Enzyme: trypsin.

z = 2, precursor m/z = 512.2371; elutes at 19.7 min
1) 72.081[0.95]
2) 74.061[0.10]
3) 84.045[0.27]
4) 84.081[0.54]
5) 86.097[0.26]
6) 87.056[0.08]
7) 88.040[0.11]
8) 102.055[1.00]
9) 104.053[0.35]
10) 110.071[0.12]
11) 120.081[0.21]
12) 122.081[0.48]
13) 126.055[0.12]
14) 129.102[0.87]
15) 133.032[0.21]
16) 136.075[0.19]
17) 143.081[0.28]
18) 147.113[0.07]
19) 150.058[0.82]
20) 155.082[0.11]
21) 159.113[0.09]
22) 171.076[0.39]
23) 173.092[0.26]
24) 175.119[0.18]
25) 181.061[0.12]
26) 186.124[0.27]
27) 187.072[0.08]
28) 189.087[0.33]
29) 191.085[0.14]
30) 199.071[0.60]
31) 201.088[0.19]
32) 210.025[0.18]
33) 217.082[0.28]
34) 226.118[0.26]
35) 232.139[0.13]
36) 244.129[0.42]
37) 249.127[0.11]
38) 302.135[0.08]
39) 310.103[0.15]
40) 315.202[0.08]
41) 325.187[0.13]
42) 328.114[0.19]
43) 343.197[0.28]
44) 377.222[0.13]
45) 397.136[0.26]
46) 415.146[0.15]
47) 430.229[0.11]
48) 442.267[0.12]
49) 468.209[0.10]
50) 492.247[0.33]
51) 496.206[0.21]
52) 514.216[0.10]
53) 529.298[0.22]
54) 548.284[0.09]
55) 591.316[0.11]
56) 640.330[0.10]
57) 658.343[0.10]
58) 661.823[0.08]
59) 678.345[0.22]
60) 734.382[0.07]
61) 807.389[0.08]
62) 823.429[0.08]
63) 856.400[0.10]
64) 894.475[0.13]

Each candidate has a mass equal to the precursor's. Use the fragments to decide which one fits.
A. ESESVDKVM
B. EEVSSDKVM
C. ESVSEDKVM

ESESVDKVM, labeled A. Ion types: b and y; matched: 8 for A, 4 for B and 6 for C.

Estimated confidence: 99%
Identified fragments: y(1) (150.058), y(2) (249.127), y(3) (377.222), y(4) (492.247), y(5) (591.316), y(6) (678.345), y(7) (807.389), b(2) (217.082), b(2)-H2O (199.071), b(3)-H2O (328.114), b(4)-H2O (415.146), b(5)-H2O (514.216), b(8)-H2O (856.400), a(1) (102.055), a(2) (189.087), int. SVD (302.135), int. VDK (343.197), int. SVDK (430.229), int. VDKV (442.267), V immonium (72.081), E-H2O immonium (84.045), K-NH3 immonium (84.081), D immonium (88.040), M immonium (104.053)